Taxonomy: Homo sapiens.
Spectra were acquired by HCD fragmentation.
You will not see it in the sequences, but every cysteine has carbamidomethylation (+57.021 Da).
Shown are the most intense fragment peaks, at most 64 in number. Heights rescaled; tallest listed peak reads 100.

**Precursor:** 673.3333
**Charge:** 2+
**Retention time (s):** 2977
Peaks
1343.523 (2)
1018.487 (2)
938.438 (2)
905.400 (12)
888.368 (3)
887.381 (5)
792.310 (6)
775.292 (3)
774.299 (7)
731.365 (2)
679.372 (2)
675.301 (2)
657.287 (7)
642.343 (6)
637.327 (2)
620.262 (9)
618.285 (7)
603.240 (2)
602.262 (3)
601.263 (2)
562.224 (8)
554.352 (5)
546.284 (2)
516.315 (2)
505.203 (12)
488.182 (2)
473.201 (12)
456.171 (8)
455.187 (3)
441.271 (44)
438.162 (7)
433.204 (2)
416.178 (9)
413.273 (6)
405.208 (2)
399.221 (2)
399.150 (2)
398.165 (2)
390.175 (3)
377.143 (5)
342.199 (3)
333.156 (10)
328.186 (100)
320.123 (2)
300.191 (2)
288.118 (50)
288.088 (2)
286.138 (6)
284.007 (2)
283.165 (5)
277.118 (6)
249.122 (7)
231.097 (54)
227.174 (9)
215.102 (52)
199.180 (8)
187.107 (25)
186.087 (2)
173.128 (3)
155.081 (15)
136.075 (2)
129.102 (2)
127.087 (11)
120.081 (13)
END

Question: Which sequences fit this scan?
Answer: DVIILGDFGQGPD
Certainty: 0.99

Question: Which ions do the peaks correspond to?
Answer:
| m/z | ion |
|---|---|
| 328.186 | b(3) |
| 231.097 | y(2) |
| 215.102 | b(2) |
| 288.118 | y(3) |
| 441.271 | b(4) |
| 187.107 | a(2) |
| 155.081 | int(GP) |
| 120.081 | F immonium |
| 473.201 | y(5) |
| 905.400 | y(9) |
| 127.087 | int(GP-CO) |
| 333.156 | int(FGQ) |
| 620.262 | y(6) |
| 416.178 | y(4) |
| 227.174 | int(II) |
| 456.171 | y(5)-NH3 |
| 199.180 | int(II-CO) |
| 774.299 | y(8)-H2O |
| 792.310 | y(8) |
| 413.273 | a(4) |
| 286.138 | int(LGD) |
| 554.352 | b(5) |
| 377.143 | int(GDFG) |
| 887.381 | y(9)-H2O |
| 455.187 | y(5)-H2O |
| 390.175 | int(FGQG) |
| 888.368 | y(9)-NH3 |
| 775.292 | y(8)-NH3 |
| 602.262 | y(6)-H2O |
| 398.165 | y(4)-H2O |
| 1018.487 | y(10) |
| 433.204 | int(LGDF) |
| 399.221 | int(ILGD) |
| 320.123 | int(GDF) |
| 300.191 | a(3) |
| 186.087 | int(GQ) |
| 399.150 | y(4)-NH3 |
| 603.240 | y(6)-NH3 |

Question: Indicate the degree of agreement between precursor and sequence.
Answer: Since the calculated m/z is 673.3353, the error works out to -3.0 ppm.

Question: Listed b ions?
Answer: b2, b3, b4 and b5.

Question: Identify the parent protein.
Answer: Endonuclease/exonuclease/phosphatase family domain-containing protein 1 (EEPD1, Q7L9B9), residues 442 to 454.